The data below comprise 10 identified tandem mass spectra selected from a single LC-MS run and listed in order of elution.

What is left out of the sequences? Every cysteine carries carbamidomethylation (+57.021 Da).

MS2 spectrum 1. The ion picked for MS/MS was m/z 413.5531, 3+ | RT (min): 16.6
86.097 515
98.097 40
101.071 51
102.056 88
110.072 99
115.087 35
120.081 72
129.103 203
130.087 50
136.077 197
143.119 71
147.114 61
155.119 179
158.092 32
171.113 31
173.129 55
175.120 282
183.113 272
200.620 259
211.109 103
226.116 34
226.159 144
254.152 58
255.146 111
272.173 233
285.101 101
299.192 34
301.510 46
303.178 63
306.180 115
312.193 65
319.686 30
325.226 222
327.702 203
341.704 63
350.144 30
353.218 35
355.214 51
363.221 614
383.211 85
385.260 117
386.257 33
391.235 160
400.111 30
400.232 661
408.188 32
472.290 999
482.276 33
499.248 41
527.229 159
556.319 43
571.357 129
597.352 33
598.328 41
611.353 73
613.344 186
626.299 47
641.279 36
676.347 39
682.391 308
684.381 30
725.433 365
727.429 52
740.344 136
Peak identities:
86.097  imm L/I
101.071  imm Q
102.056  imm E
110.072  imm H
158.092  y1-NH3
175.120  y1
200.620  y3^2
254.152  int GVP
285.101  b2
303.178  y2
350.144  b3-CH4SO
400.232  y3
482.276  y4-NH3
527.229  b4
556.319  y5
613.344  y6
626.299  b5
676.347  b7-CH4SO
740.344  b7
Rank 1: M(ox)HELVGGVPQR
Probability: 99%
Precursor mass error: +11.1 ppm
Cleavages seen: 8 of 10

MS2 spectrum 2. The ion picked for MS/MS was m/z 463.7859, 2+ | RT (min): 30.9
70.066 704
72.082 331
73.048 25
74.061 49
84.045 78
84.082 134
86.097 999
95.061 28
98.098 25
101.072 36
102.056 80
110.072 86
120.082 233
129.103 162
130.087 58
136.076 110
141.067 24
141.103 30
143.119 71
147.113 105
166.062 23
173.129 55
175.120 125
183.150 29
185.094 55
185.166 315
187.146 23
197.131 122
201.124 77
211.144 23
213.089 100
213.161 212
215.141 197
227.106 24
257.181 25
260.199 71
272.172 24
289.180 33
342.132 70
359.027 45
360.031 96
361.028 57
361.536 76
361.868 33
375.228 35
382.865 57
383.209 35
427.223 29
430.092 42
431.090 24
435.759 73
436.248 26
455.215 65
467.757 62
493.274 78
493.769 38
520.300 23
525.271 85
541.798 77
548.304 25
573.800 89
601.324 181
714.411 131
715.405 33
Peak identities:
70.066  imm P
72.082  imm V
84.045  imm E-H2O
84.082  imm K-NH3
86.097  imm L/I
102.056  imm E
129.103  y1-H2O
130.087  y1-NH3
147.113  y1
183.150  int LP-CO
185.166  a2
211.144  int LP
213.161  b2
227.106  int PE
260.199  y2
342.132  int PED
375.228  y3
455.215  int LPED
601.324  y5
714.411  y6
Rank 1: LVLPEDLK
Probability: 98%
Precursor mass error: +9.5 ppm
Cleavages seen: 5 of 7

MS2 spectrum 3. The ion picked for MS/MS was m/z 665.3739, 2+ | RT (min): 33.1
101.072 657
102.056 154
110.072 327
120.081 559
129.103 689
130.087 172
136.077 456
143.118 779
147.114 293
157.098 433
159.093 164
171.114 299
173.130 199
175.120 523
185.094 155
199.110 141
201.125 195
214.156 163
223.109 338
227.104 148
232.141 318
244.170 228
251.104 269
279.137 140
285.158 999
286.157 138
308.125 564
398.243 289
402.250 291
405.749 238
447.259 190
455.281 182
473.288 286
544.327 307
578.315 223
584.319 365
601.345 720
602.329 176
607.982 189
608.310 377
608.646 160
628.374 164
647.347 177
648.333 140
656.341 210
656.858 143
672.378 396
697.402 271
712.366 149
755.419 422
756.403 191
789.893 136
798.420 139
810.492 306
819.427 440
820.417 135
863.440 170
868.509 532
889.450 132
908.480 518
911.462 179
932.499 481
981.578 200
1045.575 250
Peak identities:
101.072  imm Q
129.103  a2
157.098  b2
175.120  y1
232.141  y2
285.158  b3
398.243  b4
402.250  y4
473.288  y5
544.327  y6
656.858  parent-NH3^2
672.378  y7
755.419  y8-CH4SO
819.427  y8
868.509  y9-CH4SO
911.462  b9-NH3
932.499  y9
1045.575  y10
Rank 1: GVQILM(ox)QAAGLGR
Probability: 99%
Precursor mass error: +7.4 ppm
Cleavages seen: 10 of 12

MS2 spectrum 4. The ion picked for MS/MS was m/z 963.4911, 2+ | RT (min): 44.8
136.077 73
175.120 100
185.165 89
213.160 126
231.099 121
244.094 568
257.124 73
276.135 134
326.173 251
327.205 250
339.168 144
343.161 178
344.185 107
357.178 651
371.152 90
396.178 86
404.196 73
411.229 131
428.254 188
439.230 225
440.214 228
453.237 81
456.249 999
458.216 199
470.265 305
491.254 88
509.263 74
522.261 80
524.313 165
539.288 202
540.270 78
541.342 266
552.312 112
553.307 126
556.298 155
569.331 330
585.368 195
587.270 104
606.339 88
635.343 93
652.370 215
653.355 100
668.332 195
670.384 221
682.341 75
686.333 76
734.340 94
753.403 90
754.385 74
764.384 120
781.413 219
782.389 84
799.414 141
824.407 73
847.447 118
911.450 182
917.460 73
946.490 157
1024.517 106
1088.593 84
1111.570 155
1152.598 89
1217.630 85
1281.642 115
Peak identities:
175.120  y1
276.135  b2
404.196  b3
606.339  y5
824.407  y7
847.447  y8-CH4SO
911.450  y8
1024.517  y9
1088.593  y10-CH4SO
1152.598  y10
1217.630  y11-CH4SO
1281.642  y11
Rank 1: FQQQLEQLSAM(ox)GFLNR
Probability: 90%
Precursor mass error: +11.0 ppm
Cleavages seen: 9 of 15

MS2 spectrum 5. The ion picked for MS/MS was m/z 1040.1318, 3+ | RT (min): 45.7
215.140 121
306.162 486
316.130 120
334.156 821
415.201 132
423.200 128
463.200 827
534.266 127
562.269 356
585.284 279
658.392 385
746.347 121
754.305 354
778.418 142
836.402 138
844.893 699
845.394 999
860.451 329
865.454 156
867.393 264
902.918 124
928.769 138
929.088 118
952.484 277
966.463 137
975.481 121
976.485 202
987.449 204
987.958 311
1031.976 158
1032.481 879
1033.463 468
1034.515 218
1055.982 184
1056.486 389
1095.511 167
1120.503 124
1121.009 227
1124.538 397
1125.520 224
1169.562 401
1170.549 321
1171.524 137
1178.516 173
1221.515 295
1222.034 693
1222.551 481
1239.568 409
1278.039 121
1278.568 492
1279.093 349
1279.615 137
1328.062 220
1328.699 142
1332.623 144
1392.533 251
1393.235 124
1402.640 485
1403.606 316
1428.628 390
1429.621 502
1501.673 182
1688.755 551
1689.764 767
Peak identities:
215.140  a2
534.266  y10^2
778.418  y7
865.454  y8
952.484  y9
1124.538  y11
1222.551  y12-NH3
1239.568  y12
1402.640  y13
1429.621  y25-H2O^2
1501.673  y14
Rank 1: LESM(ox)DNCPHEFLQVYDGDSSSAFQLGR
Probability: 90%
Precursor mass error: +9.3 ppm
Cleavages seen: 8 of 26
Probable second peptide in the scan: FWEVISDEHGIDPTGTYHGDSDLQLER, charge 3, m/z 1039.49; its peaks: b2 334.156, b3 463.200, b4 562.269, y5 658.392, y7 860.451, y8 975.481, y10 1169.562, y11 1332.623

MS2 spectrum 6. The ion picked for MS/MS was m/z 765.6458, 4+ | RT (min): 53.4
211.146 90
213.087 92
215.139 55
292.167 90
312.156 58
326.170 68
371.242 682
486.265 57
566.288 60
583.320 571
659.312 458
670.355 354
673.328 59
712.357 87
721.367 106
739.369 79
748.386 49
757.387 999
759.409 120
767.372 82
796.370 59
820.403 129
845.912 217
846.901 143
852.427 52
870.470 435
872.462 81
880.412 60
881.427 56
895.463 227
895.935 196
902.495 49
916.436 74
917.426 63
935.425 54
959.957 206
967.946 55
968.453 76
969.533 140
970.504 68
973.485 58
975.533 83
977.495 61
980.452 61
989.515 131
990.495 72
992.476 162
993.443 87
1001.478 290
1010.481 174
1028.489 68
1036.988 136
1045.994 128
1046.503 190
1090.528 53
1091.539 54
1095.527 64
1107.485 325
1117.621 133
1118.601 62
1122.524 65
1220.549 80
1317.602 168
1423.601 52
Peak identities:
213.087  int PD
292.167  y5^2
312.156  int DPV
371.242  y3
486.265  y4
566.288  y5-NH3
583.320  b6
670.355  y6
712.357  b7
739.369  y7-H2O
757.387  y7
796.370  b15^2
845.912  b16^2
870.470  y8
880.412  b9-NH3
959.957  b18^2
969.533  y9
1001.478  b19-H2O^2
1010.481  b19^2
1036.988  b20-H2O^2
1045.994  b20^2
1046.503  b20^2 iso1
1095.527  b21^2
Rank 1: IGPSEVENALM(ox)EHPAVVETAVISSPDPVR
Probability: 90%
Precursor mass error: +8.5 ppm
Cleavages seen: 13 of 28

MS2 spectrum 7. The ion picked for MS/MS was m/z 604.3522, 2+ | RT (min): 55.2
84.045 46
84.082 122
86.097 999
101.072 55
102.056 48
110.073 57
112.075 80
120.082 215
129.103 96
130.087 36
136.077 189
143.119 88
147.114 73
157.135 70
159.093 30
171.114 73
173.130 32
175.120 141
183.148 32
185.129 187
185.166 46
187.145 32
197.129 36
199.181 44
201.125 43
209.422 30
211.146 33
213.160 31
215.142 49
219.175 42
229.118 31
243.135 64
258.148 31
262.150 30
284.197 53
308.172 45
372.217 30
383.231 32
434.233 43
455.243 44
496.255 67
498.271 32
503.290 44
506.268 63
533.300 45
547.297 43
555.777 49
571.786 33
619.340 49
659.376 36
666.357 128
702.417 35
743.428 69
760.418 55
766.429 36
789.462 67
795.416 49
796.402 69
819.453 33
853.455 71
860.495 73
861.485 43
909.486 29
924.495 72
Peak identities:
86.097  imm L/I
120.082  imm F
143.119  int AV-CO
157.135  a2
171.114  int AV
175.120  y1
185.129  b2
284.197  b3
503.290  y9-H2O^2
506.268  y4
702.417  b7
766.429  y6
789.462  y7-CH4SO
853.455  y7
860.495  y8-CH4SO
924.495  y8
Rank 1: LAVASFLALM(ox)R
Probability: 99%
Precursor mass error: +8.6 ppm
Cleavages seen: 6 of 10

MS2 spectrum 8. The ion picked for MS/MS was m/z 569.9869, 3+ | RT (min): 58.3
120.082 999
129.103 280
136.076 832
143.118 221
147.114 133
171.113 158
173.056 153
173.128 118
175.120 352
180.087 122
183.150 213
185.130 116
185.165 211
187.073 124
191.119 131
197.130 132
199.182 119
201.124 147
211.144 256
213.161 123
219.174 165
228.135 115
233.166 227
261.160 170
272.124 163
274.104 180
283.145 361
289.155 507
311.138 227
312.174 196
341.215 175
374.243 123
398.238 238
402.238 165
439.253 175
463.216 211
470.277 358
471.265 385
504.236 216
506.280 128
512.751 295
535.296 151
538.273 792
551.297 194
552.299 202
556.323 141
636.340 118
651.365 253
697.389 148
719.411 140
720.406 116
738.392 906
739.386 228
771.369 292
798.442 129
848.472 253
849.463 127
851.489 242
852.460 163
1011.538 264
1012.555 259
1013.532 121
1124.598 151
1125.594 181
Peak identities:
175.120  y1
187.073  b2
274.104  b3
470.277  y4
697.389  y6
798.442  y7
1011.538  b10
1012.555  y9
1125.594  b11
Rank 1: DASVPLIDVTNLPTPR
Probability: 90%
Precursor mass error: +10.9 ppm
Cleavages seen: 8 of 15

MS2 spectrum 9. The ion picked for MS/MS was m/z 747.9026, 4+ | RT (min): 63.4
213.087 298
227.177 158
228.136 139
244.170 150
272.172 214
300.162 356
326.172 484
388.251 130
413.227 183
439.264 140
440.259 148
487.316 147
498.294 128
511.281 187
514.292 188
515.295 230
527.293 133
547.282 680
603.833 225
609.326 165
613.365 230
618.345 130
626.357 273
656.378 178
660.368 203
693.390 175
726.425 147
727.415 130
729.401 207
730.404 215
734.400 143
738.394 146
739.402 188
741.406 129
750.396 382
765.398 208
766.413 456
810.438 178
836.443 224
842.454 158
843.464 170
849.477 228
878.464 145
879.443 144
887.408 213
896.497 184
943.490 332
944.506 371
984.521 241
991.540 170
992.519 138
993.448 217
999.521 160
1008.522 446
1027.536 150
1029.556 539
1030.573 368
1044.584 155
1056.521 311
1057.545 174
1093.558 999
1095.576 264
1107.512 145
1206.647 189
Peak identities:
300.162  b3
326.172  int PDI
511.281  y14^3
527.293  b5
547.282  y10^2
603.833  y11^2
609.326  b6-NH3
626.357  b6
660.368  y12^2
693.390  y6
750.396  y7
766.413  y14^2
849.477  y8
878.464  b9-H2O
879.443  b9-NH3
896.497  b9
1093.558  y10
1206.647  y11
Rank 1: ADIINVVNGPITYSPDILPM(ox)VGPHQGVR
Probability: 90%
Precursor mass error: +9.2 ppm
Cleavages seen: 11 of 27

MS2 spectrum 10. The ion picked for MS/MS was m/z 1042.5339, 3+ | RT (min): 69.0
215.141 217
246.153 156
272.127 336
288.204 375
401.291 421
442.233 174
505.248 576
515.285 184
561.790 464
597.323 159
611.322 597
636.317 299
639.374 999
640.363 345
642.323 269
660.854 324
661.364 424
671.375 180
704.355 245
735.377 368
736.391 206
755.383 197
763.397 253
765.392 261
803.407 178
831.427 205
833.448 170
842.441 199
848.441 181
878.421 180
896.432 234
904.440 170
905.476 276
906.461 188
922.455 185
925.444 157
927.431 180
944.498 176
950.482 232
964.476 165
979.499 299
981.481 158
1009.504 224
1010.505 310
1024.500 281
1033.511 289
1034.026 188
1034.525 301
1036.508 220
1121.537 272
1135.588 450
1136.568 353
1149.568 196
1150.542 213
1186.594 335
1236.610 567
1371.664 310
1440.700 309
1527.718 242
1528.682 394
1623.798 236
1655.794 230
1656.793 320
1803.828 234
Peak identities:
246.153  y2
272.127  b3
442.233  b5
636.317  y6
735.377  y7
755.383  b8
831.427  b17^2
905.476  y9
922.455  y17^2
1034.525  y10
1036.508  parent-H2O^3
1149.568  y11
1236.610  y12
1440.700  b29^2
Rank 1: AAELGAELGAQAISHLEEVSDEGIVAM(ox)ATAR
Probability: 90%
Precursor mass error: +14.5 ppm
Cleavages seen: 12 of 30

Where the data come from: The biological source of the sample is Homo sapiens. Proteolysis: trypsin. Instrument and fragmentation method: Q Exactive HF, HCD.